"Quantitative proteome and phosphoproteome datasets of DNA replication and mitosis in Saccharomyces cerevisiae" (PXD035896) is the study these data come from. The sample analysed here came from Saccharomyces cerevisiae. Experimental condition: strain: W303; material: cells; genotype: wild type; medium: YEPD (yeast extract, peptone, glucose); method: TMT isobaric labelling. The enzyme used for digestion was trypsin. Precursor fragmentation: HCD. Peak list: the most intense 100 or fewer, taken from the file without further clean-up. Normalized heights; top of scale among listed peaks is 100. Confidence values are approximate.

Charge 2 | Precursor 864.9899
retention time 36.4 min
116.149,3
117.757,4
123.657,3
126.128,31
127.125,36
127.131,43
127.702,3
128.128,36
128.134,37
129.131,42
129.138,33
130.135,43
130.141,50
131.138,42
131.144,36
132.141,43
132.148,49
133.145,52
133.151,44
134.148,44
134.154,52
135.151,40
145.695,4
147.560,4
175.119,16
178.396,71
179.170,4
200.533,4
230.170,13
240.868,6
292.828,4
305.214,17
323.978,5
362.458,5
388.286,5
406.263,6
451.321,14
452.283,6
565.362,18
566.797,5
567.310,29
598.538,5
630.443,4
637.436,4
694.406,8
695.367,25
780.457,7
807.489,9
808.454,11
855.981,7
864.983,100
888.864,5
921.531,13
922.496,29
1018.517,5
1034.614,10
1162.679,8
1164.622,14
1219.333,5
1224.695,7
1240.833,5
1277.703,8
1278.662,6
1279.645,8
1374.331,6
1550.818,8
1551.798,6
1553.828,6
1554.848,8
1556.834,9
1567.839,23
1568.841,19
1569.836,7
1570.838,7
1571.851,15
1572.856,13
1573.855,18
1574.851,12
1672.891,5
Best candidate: [+304.2071]-FDQLNLENK[+304.2071]
Confidence in the match: 0.99
Modified residues: a TMTpro tag on the N-terminus and a TMTpro tag on K9; Precursor mass error: -2.9 ppm; Explained intensity: 68%; Bonds covered: 8 of 8; Source protein: Kinetochore protein SLK19 (SLK19, Q08581); Taxon: Saccharomyces cerevisiae; Neutral mass: 1727.965 Da
Peak annotations: y1 (451.321), y2 (565.362), y3 (694.406), y4 (807.489), y5 (921.531), y6 (1034.614), y7 (1162.679), y8 (1277.703), b1 (452.283), b2 (567.310), b3 (695.367), b4 (808.454), b5 (922.496), b7 (1164.622), b8 (1278.662), a4 (780.457), prec-H2O 2+ (855.981), whole tag (305.214), tag reporter (126.128), tag reporter (127.125), tag reporter (127.131), tag reporter (128.128), tag reporter (128.134), tag reporter (129.131), tag reporter (129.138), tag reporter (130.135), tag reporter (130.141), tag reporter (131.138), tag reporter (131.144), tag reporter (132.141), tag reporter (132.148), tag reporter (133.145), tag reporter (133.151), tag reporter (134.148), tag reporter (134.154), tag reporter (135.151)